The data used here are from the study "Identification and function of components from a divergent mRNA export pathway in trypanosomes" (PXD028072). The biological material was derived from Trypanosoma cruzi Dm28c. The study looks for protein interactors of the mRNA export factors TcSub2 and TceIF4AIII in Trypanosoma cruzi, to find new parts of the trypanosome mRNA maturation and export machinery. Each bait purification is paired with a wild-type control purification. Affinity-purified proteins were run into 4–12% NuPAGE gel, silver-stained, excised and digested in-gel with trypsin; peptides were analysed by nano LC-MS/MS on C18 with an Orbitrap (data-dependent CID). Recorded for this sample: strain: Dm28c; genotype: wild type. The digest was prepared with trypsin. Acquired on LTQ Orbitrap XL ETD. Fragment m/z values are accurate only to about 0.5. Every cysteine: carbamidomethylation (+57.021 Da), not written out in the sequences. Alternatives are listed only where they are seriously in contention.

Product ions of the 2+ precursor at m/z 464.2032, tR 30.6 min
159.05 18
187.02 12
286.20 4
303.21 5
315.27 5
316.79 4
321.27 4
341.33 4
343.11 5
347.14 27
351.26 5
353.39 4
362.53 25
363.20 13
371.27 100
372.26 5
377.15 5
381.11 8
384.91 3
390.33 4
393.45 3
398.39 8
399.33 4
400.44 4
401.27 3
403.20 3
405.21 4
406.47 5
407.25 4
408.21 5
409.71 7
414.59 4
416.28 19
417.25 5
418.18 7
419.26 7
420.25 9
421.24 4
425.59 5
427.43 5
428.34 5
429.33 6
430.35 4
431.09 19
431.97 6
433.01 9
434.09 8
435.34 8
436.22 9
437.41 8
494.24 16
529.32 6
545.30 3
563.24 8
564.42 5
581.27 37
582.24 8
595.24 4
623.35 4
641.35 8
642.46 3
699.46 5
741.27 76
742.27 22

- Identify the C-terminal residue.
  That is arginine (R).

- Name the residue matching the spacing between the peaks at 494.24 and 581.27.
  For a gap of 87.03, the match is serine (S), with residue mass 87.03.

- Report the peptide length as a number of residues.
  8 amino acid residues.

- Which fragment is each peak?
  494.24: y4, 581.27: y5, 741.27: y6, 371.27: y6(2+), 187.02: b2, 159.05: a2, 347.14: b3 or y3, 563.24: b5-H2O or y5-H2O, 582.24: y5 iso1, 742.27: y6 iso1

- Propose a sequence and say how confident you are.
  SVCSFGDR
Est. probability: 0.99

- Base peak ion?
  The m/z 371.27 peak is y6(2+), meaning the last 6 residues (CSFGDR), charge 2+.